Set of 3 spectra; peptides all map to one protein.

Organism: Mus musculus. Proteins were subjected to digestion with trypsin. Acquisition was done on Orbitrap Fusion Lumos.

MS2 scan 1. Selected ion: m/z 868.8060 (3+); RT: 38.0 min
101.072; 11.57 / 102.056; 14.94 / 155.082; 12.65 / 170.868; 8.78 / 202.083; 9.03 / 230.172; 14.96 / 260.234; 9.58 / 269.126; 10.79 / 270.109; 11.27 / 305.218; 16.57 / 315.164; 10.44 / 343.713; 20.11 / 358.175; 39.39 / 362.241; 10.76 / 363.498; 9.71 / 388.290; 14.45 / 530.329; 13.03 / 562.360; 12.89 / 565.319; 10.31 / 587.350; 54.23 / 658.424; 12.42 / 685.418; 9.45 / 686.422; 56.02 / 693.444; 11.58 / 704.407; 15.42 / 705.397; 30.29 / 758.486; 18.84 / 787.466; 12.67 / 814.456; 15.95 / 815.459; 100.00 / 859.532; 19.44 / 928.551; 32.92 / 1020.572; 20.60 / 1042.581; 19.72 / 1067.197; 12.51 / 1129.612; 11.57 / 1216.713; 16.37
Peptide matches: {"(tmtpro)-GPAGVELNSMQPVK(tmtpro)ETPGNA": 0.99}
Matched peaks: 101.07 [immonium Q], 102.06 [immonium E], 155.08 [internal-PG], 202.08 [internal-NS], 269.13 [internal-PGN], 305.22 [cleaved tag], 358.18 [y4], 362.24 [b1], 530.33 [b3], 587.35 [b4], 658.42 [a5], 686.42 [b5], 787.47 [a6], 815.46 [b6], 859.53 [internal-PVK(tmtpro)ET], 928.55 [b7], 1020.57 [y7], 1042.58 [b8], 1129.61 [b9], 1216.71 [y9]

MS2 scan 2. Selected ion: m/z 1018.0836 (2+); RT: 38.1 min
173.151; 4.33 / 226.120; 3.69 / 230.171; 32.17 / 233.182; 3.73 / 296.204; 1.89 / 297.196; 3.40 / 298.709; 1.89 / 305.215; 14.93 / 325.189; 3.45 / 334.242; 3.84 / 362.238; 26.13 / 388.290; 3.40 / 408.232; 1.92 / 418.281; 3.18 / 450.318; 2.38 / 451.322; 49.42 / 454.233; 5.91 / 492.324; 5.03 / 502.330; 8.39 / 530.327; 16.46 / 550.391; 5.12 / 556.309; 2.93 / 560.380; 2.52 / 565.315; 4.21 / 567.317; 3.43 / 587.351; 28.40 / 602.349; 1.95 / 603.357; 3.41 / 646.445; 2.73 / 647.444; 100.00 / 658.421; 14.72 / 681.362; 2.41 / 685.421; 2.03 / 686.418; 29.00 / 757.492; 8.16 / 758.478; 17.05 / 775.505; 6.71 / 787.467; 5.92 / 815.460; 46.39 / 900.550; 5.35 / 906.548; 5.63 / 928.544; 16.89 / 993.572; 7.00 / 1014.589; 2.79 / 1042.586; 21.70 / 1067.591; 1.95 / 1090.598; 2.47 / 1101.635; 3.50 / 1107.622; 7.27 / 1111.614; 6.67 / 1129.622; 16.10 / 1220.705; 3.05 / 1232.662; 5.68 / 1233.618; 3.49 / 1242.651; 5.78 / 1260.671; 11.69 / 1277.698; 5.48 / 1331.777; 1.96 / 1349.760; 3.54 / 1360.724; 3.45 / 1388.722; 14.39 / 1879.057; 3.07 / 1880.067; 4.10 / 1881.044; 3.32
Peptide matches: {"(tmtpro)-GPAGVELNSMQPVK(tmtpro)": 0.99}
Matched peaks: 226.12 [internal-QP], 305.22 [cleaved tag], 325.19 [internal-QPV], 334.24 [a1], 362.24 [b1], 451.32 [y1], 454.23 [internal-PAGVE], 502.33 [a3], 530.33 [b3], 550.39 [y2], 567.32 [internal-PAGVEL], 587.35 [b4], 602.35 [y8-17(2+)], 647.44 [y3], 658.42 [a5], 686.42 [b5], 757.49 [y4-18], 758.48 [y4-17], 775.51 [y4], 787.47 [a6], 815.46 [b6], 900.55 [a7], 906.55 [y5], 928.54 [b7], 993.57 [y6], 1014.59 [a8], 1042.59 [b8], 1090.60 [y7-17], 1107.62 [y7], 1111.61 [b9-18], 1129.62 [b9], 1220.71 [y8], 1232.66 [a10], 1242.65 [b10-18], 1260.67 [b10], 1349.76 [y9], 1360.72 [a11], 1388.72 [b11]

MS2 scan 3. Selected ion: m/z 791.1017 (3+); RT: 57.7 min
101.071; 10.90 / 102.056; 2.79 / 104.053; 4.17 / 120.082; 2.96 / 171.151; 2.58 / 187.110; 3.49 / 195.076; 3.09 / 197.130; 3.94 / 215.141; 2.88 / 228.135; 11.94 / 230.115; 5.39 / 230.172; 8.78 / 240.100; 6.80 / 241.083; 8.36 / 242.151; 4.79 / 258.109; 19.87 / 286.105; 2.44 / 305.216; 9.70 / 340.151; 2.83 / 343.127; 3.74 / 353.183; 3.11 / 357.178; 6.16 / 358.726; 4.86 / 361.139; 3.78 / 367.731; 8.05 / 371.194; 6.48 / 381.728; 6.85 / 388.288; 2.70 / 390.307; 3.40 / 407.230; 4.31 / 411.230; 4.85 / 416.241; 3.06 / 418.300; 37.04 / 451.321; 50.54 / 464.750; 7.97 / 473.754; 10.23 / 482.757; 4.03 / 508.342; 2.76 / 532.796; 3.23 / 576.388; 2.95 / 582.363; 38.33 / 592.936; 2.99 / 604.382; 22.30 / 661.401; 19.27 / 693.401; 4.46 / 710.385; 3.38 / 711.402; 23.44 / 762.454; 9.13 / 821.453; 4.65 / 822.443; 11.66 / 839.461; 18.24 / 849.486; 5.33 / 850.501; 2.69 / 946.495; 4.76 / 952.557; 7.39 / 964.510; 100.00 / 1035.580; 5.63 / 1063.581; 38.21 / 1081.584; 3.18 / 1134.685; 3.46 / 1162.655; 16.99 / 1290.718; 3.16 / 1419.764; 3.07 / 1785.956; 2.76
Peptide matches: {"(tmtpro)-LWGTSDVVQEIQEMK(tmtpro)": 0.99}
Matched peaks: 101.07 [immonium Q], 102.06 [immonium E], 104.05 [immonium M], 228.14 [internal-VQ], 230.12 [internal-QE-28], 240.10 [internal-QE-18], 242.15 [internal-IQ], 258.11 [internal-QE], 305.22 [cleaved tag], 353.18 [internal-QEI-18], 357.18 [internal-VQE], 361.14 [internal-GTSD], 371.19 [internal-QEI], 390.31 [a1], 411.23 [y4-18(2+)], 418.30 [b1], 451.32 [y1], 532.80 [y6-17(2+)], 576.39 [a2], 582.36 [y2], 604.38 [b2], 661.40 [b3], 693.40 [y3-18], 711.40 [y3], 762.45 [b4], 821.45 [y4-18], 822.44 [y4-17], 839.46 [y4], 849.49 [b5], 946.50 [b6-18], 952.56 [y5], 964.51 [b6], 1035.58 [a7], 1063.58 [b7], 1081.58 [y6], 1162.66 [b8], 1290.72 [b9], 1419.76 [b10]

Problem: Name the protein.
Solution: Solute carrier family 2, facilitated glucose transporter member 3 (Slc2a3, P32037).

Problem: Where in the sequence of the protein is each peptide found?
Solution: LWGTSDVVQEIQEMK (229-243), GPAGVELNSMQPVK (474-487), GPAGVELNSMQPVKETPGNA (474-493).

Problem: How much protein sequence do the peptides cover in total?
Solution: 35 of its 493 residues (7%).